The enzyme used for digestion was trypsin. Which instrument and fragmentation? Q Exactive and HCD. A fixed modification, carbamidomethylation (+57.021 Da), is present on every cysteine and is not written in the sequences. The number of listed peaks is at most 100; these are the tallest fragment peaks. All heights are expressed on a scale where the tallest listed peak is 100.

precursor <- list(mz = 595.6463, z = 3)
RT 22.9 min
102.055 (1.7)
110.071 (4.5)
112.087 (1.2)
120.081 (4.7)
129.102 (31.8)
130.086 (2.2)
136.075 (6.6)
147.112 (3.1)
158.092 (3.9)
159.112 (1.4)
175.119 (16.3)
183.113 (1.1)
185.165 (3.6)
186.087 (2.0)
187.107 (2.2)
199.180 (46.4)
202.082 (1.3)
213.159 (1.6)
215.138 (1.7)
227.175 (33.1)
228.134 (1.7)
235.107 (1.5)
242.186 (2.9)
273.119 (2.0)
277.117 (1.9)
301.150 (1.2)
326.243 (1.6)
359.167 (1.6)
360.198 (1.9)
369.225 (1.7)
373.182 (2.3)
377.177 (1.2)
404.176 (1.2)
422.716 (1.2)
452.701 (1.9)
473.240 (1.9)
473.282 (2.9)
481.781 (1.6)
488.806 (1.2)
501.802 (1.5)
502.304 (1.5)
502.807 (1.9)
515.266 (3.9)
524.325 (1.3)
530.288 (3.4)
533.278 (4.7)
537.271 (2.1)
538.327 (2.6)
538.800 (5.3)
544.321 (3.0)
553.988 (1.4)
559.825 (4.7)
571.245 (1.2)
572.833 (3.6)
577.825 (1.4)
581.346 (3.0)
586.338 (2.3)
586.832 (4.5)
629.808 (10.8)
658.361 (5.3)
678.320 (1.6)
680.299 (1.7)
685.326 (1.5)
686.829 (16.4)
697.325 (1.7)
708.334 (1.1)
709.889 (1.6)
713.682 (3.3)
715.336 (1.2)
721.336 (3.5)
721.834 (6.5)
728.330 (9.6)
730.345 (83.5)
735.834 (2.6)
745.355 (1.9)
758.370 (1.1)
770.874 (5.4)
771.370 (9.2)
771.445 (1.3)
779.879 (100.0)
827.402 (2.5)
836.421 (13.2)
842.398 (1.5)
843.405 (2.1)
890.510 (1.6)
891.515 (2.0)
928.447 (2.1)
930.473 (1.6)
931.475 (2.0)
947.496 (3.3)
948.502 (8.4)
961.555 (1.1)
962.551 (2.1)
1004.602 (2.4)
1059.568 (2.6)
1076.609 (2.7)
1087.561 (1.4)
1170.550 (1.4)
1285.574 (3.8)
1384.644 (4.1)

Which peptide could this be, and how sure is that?
LLVSNANQTVPDRSDR (99%)

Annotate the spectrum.
* 112.087 = imm R-NH3
* 158.092 = y_1-NH3
* 159.112 = internal VS-CO
* 175.119 = y_1
* 185.165 = internal LV-CO
* 186.087 = internal NA
* 187.107 = internal VS
* 199.180 = a_2
* 202.082 = internal SN
* 213.159 = internal LV
* 227.175 = b_2
* 273.119 = y_2-NH3
* 301.150 = internal VSN
* 326.243 = b_3
* 359.167 = y_3-H2O
* 373.182 = y_6++
* 377.177 = y_3
* 422.716 = y_7++
* 473.240 = y_8++
* 515.266 = y_4-H2O
* 533.278 = y_4
* 537.271 = y_9++
* 571.245 = internal PDRSD
* 629.808 = y_11++
* 678.320 = y_12-NH3++
* 686.829 = y_12++
* 721.336 = y_13-H2O++
* 721.834 = y_13-NH3++
* 728.330 = y_6-NH3
* 730.345 = y_13++
* 745.355 = y_6
* 770.874 = y_14-H2O++
* 771.370 = y_14-NH3++
* 779.879 = y_14++
* 827.402 = y_7-NH3
* 836.421 = y_15++
* 928.447 = y_8-NH3
* 1170.550 = y_10-NH3

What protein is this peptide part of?
E3 ubiquitin-protein ligase RNF146 (RNF146, Q9NTX7), residues 313 to 328.

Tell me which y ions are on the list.
y1, y3, y4, y6, y7, y8, y9, y11, y12, y13, y14 and y15.

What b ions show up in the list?
b2 and b3.

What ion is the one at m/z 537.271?
m/z 537.271 is assigned as y_9++, that is, the last 9 residues (QTVPDRSDR), charge 2+.